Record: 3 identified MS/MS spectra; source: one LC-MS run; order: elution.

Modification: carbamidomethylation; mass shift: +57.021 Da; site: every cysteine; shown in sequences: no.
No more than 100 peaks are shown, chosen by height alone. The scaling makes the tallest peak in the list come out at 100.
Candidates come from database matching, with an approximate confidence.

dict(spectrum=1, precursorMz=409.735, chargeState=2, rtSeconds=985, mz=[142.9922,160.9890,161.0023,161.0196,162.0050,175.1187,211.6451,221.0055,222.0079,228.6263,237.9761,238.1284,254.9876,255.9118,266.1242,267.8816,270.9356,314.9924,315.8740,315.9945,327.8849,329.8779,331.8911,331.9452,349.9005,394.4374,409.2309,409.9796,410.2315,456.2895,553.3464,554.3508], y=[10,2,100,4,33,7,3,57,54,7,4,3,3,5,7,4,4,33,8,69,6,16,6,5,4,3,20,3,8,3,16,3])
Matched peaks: y1 +R = 175.1187; y4 +PAL = 456.2895; y5 +P = 553.3464; b3 +AGH = 266.1242; a3 = 238.1284; y5 M+1 = 554.3508
Likeliest peptide: AGHPPALR
Reliability: 90%
Molecular formula: C36H59N13O9
Backbone bonds with an ion: 3 of 7
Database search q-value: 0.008
Measured neutral mass: 817.455 Da

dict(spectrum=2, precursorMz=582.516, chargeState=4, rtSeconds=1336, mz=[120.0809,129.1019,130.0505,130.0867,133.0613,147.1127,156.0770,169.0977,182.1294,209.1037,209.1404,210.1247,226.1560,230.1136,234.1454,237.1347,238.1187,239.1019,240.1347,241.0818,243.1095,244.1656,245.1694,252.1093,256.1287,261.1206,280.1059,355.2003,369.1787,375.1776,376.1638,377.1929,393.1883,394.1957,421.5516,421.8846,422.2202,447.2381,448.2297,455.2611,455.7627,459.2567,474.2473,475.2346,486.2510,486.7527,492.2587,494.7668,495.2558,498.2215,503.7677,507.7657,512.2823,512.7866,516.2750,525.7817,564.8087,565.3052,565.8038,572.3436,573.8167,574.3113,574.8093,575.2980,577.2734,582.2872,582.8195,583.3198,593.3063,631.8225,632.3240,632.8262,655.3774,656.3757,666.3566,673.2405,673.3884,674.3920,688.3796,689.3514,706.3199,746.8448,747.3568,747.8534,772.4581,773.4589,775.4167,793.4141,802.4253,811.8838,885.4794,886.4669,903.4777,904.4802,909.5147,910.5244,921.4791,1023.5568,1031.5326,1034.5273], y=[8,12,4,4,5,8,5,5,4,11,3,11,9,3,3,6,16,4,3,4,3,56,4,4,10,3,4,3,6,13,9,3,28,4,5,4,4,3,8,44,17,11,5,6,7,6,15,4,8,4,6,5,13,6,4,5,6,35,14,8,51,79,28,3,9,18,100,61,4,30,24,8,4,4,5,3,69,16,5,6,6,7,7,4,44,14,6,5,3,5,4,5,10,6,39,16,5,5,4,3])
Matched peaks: y1 +K = 147.1127; y2 +S = 234.1454; y9++ = 525.7817; y11++ +PD = 631.8225; y11+++ = 421.5516; y13++ +DD = 746.8448; b2 +AH = 209.1037; b4 +PA = 377.1929; b5 +A = 448.2297; b6 +E = 577.2734; b7 +E = 706.3199; y1-H2O = 129.1019; y1-NH3 = 130.0867; imm. F = 120.0809; y11+++ M+1 = 421.8846; y11+++ M+2 = 422.2202; y11++ M+1 = 632.3240; y11++ M+2 = 632.8262
Likeliest peptide: AHPAAEEEDDPDRPIEFSSSK
Reliability: 90%
Molecular formula: C98H147N27O39
Backbone bonds with an ion: 10 of 20
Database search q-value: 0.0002
Measured neutral mass: 2326.035 Da

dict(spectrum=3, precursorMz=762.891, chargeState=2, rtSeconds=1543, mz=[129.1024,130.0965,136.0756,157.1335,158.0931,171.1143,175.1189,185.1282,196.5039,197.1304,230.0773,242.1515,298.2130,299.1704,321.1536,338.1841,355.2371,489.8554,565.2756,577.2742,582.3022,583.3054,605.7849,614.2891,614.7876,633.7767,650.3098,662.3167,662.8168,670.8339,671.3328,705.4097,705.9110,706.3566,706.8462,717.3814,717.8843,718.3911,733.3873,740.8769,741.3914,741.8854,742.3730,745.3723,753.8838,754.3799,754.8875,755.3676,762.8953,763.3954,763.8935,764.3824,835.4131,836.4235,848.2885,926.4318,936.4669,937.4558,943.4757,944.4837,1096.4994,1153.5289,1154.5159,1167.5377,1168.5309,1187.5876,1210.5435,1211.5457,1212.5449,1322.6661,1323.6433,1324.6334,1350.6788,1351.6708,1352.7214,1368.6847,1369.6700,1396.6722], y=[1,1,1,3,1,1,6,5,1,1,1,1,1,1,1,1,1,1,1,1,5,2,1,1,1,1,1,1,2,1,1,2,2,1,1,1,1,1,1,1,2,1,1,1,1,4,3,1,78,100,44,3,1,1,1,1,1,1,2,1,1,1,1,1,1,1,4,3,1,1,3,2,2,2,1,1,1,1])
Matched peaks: y1 +R = 175.1189; y2 +Y = 338.1841; y4 +PF = 582.3022; y10++ = 614.2891; y11++ +L = 670.8339; y12++ +A = 706.3566; b2 +LA = 185.1282; b3 +L = 298.2130; b4 +G = 355.2371; b9 = 943.4757; b11 +PF = 1187.5876; b12 +Y = 1350.6788; y1-NH3 = 158.0931; y2-NH3 = 321.1536; y4-NH3 = 565.2756; y6-NH3 = 835.4131; y7-NH3 = 936.4669; y8-NH3 = 1096.4994; y9-NH3 = 1153.5289; y9-NH3++ = 577.2742; y10-NH3 = 1210.5435; y10-NH3++ = 605.7849; y11-H2O = 1322.6661; y11-NH3 = 1323.6433; y11-NH3++ = 662.3167; a2 = 157.1335; p-H2O++ = 753.8838; p-NH3++ = 754.3799; p++ = 762.8953; int. LG = 171.1143; int. ALG = 242.1515; int. ALGG = 299.1704; imm. Y = 136.0756; y4 M+1 = 583.3054; y10++ M+1 = 614.7876; y11-NH3++ M+1 = 662.8168; y11++ M+1 = 671.3328; p-NH3++ M+1 = 754.8875; p++ M+1 = 763.3954; p++ M+2 = 763.8935; y6-NH3 M+1 = 836.4235; b9 M+1 = 944.4837; y10-NH3 M+1 = 1211.5457; y10-NH3 M+2 = 1212.5449; b12 M+1 = 1351.6708
Likeliest peptide: LALGGCTNRPFYR
Reliability: 99%
Molecular formula: C67H105N21O18S
Backbone bonds with an ion: 7 of 12
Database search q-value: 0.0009
Measured neutral mass: 1523.767 Da

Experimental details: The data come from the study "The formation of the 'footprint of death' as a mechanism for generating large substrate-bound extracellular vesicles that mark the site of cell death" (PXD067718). The specimen is from Homo sapiens. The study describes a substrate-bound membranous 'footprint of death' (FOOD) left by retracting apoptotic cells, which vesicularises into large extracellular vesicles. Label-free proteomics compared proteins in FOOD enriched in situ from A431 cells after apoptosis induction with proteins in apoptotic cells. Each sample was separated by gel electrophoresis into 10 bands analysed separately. A431 cells treated with ABT-737 plus S63845; FOOD enriched in situ by PBS washes and trypsin/EDTA, lysed; SDS-PAGE, 10 bands per lane, in-gel trypsin digestion; nano-LC C18, Orbitrap Eclipse, positive DDA, HCD. Sample conditions: strain: A431; treatment: BH3-mimetic cocktail (ABT-737 plus S63845); dose: 2.5 µM ABT-737, 0.5 µM S63845. The digestion used trypsin. Instrument = Orbitrap Eclipse; fragmentation = HCD.